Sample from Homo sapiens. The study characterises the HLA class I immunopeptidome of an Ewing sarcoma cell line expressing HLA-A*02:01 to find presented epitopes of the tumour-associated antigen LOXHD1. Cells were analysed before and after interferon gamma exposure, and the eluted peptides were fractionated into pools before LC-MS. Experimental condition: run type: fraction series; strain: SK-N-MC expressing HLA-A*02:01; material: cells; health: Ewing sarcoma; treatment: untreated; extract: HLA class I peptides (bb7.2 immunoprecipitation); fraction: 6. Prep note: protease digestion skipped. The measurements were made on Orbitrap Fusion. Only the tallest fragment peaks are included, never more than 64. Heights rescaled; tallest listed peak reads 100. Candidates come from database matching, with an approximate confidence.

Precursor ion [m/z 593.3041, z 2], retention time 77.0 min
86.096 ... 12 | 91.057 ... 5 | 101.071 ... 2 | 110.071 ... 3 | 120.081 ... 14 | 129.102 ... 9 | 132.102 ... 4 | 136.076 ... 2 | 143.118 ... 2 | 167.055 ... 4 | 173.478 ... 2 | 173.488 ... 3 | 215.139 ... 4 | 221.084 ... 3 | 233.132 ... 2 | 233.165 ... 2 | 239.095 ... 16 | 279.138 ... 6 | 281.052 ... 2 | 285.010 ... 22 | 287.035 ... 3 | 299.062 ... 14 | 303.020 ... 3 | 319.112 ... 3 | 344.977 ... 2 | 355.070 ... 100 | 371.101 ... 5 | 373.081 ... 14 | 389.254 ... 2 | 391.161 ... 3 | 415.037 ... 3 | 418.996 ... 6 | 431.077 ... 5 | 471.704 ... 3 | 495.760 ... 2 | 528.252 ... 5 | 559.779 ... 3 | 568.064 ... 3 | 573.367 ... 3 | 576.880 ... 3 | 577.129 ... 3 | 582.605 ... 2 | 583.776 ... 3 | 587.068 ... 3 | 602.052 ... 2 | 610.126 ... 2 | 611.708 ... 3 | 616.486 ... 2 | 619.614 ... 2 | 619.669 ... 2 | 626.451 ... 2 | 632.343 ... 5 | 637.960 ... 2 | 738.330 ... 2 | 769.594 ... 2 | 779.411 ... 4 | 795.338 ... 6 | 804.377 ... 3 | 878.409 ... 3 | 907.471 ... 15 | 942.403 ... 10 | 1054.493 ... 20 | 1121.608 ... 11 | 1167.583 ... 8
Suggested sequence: KLFQDFQM(ox)L 0.99
Formula: C55H84N12O15S
Calculated mass: 1184.5900 Da
Matched intensity: 21%
Bond coverage: 5 of 8
From protein: Transcriptional regulator ATRX (ATRX, P46100)
Residues: 1871-1879
Ions assigned: [(86.096, "Imm-L/I"), (101.071, "Imm-Q"), (120.081, "Imm-F"), (132.102, "y1"), (215.139, "y2-CH4SO"), (279.138, "y2"), (389.254, "b3"), (632.343, "b5"), (779.411, "b6"), (907.471, "b7"), (1054.493, "b8")]